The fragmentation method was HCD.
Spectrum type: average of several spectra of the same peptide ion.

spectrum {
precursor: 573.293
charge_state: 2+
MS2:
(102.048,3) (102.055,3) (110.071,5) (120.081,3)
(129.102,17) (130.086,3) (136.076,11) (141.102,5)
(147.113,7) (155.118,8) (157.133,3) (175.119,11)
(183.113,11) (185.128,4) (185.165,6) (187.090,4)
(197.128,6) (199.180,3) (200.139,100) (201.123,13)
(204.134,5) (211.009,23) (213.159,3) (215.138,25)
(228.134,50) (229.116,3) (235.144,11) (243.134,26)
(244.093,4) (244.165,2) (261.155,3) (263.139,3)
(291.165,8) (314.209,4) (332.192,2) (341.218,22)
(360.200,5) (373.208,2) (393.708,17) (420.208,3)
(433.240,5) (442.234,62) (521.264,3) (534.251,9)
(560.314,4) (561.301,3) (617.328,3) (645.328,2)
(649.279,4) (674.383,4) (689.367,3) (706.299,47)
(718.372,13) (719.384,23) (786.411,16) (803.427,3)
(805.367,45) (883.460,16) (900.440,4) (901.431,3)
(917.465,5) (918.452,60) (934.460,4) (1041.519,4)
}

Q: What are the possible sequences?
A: {"NILVGDNESGK": "almost certain"}

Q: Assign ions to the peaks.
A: 102.055 is immonium E; 129.102 is y1-H2O; 130.086 is y1-NH3; 147.113 is y1; 185.165 is internal-LV-CO; 200.139 is a2; 204.134 is y2; 213.159 is internal-LV; 228.134 is b2; 244.093 is internal-NE; 291.165 is y3; 341.218 is b3; 420.208 is y4; 534.251 is y5; 649.279 is y6; 706.299 is y7; 805.367 is y8; 900.440 is y9-H2O; 901.431 is y9-NH3; 918.452 is y9

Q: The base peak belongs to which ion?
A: The ion observed at m/z 200.139 is a2. It represents the first 2 residues (NI), charge 1+, minus CO.